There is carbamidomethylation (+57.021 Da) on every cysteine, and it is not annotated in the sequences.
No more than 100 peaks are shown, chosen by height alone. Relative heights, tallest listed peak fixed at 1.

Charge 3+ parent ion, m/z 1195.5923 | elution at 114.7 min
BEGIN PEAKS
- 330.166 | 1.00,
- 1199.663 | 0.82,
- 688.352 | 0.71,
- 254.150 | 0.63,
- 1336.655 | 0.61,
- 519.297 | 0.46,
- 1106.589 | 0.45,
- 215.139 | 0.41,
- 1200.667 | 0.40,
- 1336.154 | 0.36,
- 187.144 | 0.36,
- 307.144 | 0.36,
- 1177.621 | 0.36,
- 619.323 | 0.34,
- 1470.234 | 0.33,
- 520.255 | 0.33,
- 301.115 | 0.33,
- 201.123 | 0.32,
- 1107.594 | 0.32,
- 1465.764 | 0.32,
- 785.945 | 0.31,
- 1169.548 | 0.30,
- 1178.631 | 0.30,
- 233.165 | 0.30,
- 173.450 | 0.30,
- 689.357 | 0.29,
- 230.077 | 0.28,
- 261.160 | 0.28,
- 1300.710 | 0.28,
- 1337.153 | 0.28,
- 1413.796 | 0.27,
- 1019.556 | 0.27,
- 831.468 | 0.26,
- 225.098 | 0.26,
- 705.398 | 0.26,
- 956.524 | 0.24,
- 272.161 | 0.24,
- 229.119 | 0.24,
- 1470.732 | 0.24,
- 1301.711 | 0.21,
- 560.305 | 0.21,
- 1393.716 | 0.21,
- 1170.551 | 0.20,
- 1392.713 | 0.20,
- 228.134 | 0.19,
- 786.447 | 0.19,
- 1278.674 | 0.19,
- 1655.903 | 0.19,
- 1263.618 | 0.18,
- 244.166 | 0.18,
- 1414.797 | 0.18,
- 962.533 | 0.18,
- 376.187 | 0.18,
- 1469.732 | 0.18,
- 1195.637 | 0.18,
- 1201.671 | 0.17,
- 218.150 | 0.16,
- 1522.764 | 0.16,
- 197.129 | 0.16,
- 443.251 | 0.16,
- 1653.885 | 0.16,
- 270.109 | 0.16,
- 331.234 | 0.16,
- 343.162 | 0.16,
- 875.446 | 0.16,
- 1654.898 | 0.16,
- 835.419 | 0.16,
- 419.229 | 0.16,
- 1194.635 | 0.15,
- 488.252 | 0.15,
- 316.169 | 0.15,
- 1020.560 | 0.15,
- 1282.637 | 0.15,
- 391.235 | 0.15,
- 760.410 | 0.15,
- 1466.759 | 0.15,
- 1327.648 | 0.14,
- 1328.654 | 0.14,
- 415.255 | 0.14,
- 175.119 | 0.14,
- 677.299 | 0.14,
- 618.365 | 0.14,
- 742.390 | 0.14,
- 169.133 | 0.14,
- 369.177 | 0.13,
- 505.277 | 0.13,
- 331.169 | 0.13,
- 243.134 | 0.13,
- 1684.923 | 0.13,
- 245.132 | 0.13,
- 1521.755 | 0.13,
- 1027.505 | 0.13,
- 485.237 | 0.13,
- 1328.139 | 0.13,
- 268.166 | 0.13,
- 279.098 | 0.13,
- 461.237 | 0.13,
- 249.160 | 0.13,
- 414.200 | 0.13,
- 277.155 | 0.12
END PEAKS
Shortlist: {"GTLFLDPGIPVYEGMIVGEHNRENDLVVNVCK": "90%"}
Formula: C158H250N42O49S2
Calculated monoisotopic mass: 3583.7803 Da
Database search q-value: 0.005
Protein: Large ribosomal subunit assembly factor BipA (typA, D5RAP1)
Residues: 507-538
Fragment assignments: y2 +CK = 307.144 | y4 +NV = 520.255 | y5 +V = 619.323 | y23^2 = 1336.154 | y26^2 +PGI = 1469.732 | b3 +GTL = 272.161 | b4 +F = 419.229 | y23-NH3^2 = 1327.648 | b3-H2O = 254.150 | a3 = 244.166 | a4 = 391.235 | y23-NH3^2 M+1 = 1328.139 | y23^2 M+1 = 1336.655 | y23^2 M+2 = 1337.153 | y26^2 M+1 = 1470.234 | y26^2 M+2 = 1470.732
Likely co-fragmented peptide: TIDIYDFENTASGGSLSVGMLAK, 2+, precursor 1195.09. Ions: b2 = 215.139 | y2 = 218.150 | b3 = 330.166 | y3 = 331.234 | b4 = 443.251 | y5 = 519.297 | y6 = 618.365 | y7 = 705.398 | y10 = 962.533 | y11 = 1019.556 | y12 = 1106.589 | y13 = 1177.621 | y14 = 1278.674 | y15 = 1392.713 | y16 = 1521.755

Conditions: Species: Fusobacterium nucleatum subsp. nucleatum ATCC 23726. Digestion was done with trypsin. Peptides were fragmented with HCD and the spectra were recorded on Orbitrap Fusion.